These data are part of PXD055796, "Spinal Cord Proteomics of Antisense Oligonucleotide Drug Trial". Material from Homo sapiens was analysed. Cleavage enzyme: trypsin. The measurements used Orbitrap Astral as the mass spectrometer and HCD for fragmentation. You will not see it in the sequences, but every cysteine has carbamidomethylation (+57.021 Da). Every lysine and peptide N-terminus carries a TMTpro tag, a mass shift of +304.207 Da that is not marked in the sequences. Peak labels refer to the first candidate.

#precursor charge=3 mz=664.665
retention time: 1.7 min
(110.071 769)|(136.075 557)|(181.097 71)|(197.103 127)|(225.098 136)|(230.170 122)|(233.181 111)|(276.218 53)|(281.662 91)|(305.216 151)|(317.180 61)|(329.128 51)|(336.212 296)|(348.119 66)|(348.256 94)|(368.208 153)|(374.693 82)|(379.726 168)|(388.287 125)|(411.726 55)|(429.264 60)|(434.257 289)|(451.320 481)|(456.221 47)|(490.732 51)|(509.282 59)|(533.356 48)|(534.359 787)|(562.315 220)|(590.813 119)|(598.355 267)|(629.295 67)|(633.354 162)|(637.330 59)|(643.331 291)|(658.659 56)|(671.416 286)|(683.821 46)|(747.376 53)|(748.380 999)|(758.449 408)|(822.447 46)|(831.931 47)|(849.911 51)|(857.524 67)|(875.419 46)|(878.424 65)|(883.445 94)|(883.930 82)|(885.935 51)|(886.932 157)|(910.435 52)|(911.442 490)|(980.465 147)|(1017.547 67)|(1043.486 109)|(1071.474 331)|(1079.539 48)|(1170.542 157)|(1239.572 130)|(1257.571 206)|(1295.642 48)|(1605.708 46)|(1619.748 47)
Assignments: 451.320 is y1 +K, 598.355 is y2 +M[+15.9949], 368.208 is y3(2+) +H, 822.447 is y4 +S, 411.726 is y4(2+), 434.257 is b1 +E, 562.315 is b2 +Q, 633.354 is b3 +A, 748.380 is b4 +D, 911.442 is b5 +Y, 1071.474 is b6 +C, 1170.542 is b7 +V, 1257.571 is b8 +S, 534.359 is y2-CH4SO, 671.416 is y3-CH4SO, 336.212 is y3-CH4SO(2+), 758.449 is y4-CH4SO, 379.726 is y4-CH4SO(2+), 1017.547 is y6-CH4SO, 1295.642 is y8-CH4SO, 1239.572 is b8-H2O, 883.445 is a5, 1043.486 is a6, 643.331 is prec-CH4SO(3+), 658.659 is prec-H2O(3+), 197.103 is internal SH-CO, 225.098 is internal SH, 110.071 is imm H, 136.075 is imm Y, 305.216 is tag ion
Possible identities:
* EQADYCVSHM[+15.9949]K: 0.99
Formula: C72[13C]14H136N18[15N]4O27S2 | Share of listed intensity explained: 77% | Backbone bonds with an ion: 10 of 10 | Source protein: Spectrin alpha chain, non-erythrocytic 1 (SPTAN1, Q13813) | Measured neutral mass: 1990.973 Da | Order not fixed by the main ion series: none